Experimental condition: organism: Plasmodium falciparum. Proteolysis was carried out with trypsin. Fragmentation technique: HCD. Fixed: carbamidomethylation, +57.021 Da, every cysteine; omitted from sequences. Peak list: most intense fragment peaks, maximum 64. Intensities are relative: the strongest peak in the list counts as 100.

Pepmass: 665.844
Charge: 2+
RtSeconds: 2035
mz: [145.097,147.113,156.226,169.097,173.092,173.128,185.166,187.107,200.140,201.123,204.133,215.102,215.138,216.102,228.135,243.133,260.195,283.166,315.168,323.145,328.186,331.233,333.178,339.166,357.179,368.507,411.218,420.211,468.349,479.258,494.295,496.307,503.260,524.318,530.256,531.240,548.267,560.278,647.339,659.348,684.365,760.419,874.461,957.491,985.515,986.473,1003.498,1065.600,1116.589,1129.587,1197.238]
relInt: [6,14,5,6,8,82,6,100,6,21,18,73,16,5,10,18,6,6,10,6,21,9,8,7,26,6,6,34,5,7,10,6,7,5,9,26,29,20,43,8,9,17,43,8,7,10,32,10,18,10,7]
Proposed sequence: DVLENLVQSEGK (near certain)
Modifications: none; Cleavages seen: 10 of 11; Residues whose order the peaks leave open: D1-V2
Ion assignments:
187.107 → a2
215.102 → b2
874.461 → y8
647.339 → y6
420.211 → y4
1003.498 → y9
548.267 → y5
357.179 → int. LEN
531.240 → y5-NH3
328.186 → b3
204.133 → y2
243.133 → int. LE
1116.589 → y10
760.419 → y7
215.138 → int. LE-CO
147.113 → y1
228.135 → int. NL
315.168 → y3-H2O
986.473 → y9-NH3
530.256 → y5-H2O
684.365 → b6
333.178 → y3
339.166 → int. LEN-H2O
200.140 → int. NL-CO